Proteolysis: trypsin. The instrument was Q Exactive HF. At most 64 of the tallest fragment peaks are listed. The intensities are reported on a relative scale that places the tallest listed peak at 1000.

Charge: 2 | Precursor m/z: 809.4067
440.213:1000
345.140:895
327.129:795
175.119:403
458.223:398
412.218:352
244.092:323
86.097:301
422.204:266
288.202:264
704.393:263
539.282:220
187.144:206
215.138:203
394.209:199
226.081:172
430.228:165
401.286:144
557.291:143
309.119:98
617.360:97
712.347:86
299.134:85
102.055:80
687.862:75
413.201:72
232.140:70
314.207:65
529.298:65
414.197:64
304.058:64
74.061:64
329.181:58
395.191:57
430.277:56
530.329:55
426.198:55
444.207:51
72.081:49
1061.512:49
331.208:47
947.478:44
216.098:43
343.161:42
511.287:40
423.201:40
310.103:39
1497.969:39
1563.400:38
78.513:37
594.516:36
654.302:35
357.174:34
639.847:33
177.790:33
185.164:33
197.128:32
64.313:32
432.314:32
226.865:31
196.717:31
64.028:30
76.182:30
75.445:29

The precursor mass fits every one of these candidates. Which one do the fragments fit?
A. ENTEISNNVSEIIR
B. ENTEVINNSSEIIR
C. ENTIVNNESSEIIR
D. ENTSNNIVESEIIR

Option C. Matching the b and y ions to the spectrum gives 8 for A, 9 for B, 13 for C and 8 for D.

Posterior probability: 99%
Annotation: 72.08 V immonium; 74.06 T immonium; 86.10 L/I immonium; 102.06 a1; 175.12 y1; 187.14 TI-CO internal; 197.13 TI-H2O internal; 215.14 TI internal; 216.10 a2; 226.08 b2-H2O; 244.09 b2; 288.20 y2; 314.21 TIV internal; 327.13 b3-H2O; 329.18 NTI internal; 345.14 b3; 401.29 y3; 430.23 a4; 440.21 b4-H2O; 458.22 b4; 529.30 a5; 530.33 y4; 539.28 b5-H2O; 557.29 b5; 617.36 y5; 654.30 b6-NH3; 687.86 y12++; 704.39 y6; 947.48 y8; 1061.51 y9